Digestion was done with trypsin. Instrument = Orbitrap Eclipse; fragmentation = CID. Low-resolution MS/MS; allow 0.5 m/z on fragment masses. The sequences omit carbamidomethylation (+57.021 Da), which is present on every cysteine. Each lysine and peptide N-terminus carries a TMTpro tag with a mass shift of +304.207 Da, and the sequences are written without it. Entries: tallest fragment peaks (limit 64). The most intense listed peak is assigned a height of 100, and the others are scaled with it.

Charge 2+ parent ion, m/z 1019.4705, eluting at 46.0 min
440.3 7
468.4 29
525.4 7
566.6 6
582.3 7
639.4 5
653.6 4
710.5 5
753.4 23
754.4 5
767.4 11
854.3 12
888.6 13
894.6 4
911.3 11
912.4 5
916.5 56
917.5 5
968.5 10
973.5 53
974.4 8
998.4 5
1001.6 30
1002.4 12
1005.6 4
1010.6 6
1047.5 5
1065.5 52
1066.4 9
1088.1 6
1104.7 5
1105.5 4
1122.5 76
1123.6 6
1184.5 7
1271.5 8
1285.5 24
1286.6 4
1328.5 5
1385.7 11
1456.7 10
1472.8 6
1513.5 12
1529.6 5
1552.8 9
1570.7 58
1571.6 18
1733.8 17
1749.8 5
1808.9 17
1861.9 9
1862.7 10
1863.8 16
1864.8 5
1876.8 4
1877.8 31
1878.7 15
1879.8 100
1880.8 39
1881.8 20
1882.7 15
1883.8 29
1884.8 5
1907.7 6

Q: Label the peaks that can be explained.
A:
a1	440.3
b1	468.4
b2	525.4
b3	582.3
b4	639.4
y8	710.5
b5	753.4
b5 M+1	754.4
y9	767.4
y10	854.3
a6	888.6
y11-NH3	894.6
y11	911.3
y11 M+1	912.4
b6	916.5
b6 M+1	917.5
y12	968.5
b7	973.5
b7 M+1	974.4
p-H2O^2	1010.6
y13-H2O	1047.5
y13	1065.5
y13 M+1	1066.4
y14-H2O	1104.7
y14	1122.5
y14 M+1	1123.6
b10	1184.5
b11	1271.5
y15	1285.5
y15 M+1	1286.6
b12	1328.5
b13	1385.7
y17	1456.7
b14	1472.8
y18	1513.5
b15	1529.6
y19-H2O	1552.8
y19	1570.7
y19 M+1	1571.6
b17	1749.8
b19	1863.8
b19 M+1	1864.8

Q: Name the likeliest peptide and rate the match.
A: YGGGNYGPGGSGGSGGYGGR (very high)

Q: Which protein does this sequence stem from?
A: Heterogeneous nuclear ribonucleoproteins A2/B1 (Hnrnpa2b1, O88569), residues 331 to 350.

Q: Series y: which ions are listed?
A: y8, y9, y10, y11, y12, y13, y14, y15, y17, y18 and y19.